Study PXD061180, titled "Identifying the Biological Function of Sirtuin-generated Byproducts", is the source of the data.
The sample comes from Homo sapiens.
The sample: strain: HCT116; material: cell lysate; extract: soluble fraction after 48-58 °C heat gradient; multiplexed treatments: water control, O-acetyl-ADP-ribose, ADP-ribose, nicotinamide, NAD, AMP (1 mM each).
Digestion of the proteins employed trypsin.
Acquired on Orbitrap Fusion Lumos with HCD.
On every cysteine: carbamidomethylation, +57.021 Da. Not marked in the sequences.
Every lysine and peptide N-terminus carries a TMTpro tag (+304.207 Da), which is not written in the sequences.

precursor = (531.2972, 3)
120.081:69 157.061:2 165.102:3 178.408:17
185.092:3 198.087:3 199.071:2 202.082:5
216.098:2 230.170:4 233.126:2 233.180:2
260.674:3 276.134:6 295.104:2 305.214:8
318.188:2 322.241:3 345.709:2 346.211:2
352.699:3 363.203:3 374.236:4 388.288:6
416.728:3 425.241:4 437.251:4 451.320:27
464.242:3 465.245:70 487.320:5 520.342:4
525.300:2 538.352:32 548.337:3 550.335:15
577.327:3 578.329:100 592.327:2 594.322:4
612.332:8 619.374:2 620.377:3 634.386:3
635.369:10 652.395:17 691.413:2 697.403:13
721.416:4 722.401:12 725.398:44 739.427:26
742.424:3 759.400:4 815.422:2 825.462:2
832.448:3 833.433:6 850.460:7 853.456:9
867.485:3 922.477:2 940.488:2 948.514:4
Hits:
  CLFQSNSK (99%)
Modifications: only the fixed ones
Mass error: +0.8 ppm
Share of listed intensity explained: 81%
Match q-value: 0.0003
Taxon: Bos taurus
Precursor neutral mass: 1590.870 Da
Annotation: 120.081 [Imm-F] | 198.087 [internal QS-H2O] | 202.082 [internal SN] | 216.098 [internal QS] | 260.674 [y2-H2O++] | 276.134 [internal FQ] | 305.214 [tag ion] | 318.188 [y3-NH3++] | 425.241 [y5-H2O++] | 437.251 [a1+] | 451.320 [y1+] | 465.245 [b1+] | 520.342 [y2-H2O+] | 538.352 [y2+] | 550.335 [a2+] | 578.329 [b2+] | 634.386 [y3-H2O+] | 635.369 [y3-NH3+] | 652.395 [y3+] | 697.403 [a3+] | 721.416 [y4-H2O+] | 722.401 [y4-NH3+] | 725.398 [b3+] | 739.427 [y4+] | 825.462 [a4+] | 850.460 [y5-NH3+] | 853.456 [b4+] | 867.485 [y5+] | 922.477 [b5-H2O+] | 940.488 [b5+]